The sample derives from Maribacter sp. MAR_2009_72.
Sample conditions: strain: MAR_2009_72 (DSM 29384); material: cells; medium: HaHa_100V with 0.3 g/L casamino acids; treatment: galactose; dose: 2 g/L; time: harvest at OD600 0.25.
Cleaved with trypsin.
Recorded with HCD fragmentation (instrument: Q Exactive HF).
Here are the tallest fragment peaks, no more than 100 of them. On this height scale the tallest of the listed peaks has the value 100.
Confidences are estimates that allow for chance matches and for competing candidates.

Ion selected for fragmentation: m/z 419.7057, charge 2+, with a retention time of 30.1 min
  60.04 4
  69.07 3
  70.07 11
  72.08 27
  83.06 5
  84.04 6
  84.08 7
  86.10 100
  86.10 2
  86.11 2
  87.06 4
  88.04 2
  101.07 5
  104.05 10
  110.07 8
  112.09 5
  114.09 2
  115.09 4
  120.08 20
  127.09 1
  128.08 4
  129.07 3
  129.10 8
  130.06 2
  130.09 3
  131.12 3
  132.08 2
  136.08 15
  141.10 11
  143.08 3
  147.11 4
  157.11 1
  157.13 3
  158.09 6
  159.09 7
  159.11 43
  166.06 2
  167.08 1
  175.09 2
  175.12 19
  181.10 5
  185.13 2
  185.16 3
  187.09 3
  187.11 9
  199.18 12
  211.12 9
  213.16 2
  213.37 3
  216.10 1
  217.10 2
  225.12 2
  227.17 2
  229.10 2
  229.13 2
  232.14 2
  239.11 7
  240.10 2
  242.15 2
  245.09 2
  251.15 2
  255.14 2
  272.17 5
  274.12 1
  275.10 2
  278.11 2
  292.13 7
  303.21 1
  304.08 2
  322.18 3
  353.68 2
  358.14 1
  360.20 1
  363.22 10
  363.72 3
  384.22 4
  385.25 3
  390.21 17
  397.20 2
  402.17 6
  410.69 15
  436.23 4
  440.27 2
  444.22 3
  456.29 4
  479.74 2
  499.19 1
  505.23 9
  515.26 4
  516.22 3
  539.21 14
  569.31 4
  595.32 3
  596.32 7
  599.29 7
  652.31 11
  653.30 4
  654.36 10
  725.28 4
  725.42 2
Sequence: SVFDGSAR
Probability: 95%
PTMs: none; Matched intensity: 27%; Bonds covered: 4 of 7; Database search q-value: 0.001; Stretches of unproven order: S1-V2, G5-A7
Interpreted peaks: 60.04: a1 | 72.08: Imm-V | 88.04: Imm-D | 112.09: Imm-R-NH3 | 120.08: Imm-F | 157.11: y1-H2O | 158.09: y1-NH3 | 159.11: a2 | 175.12: y1 | 187.11: b2 | 216.10: internal GSA | 229.13: y2-NH3 | 390.21: y4 | 505.23: y5 | 652.31: y6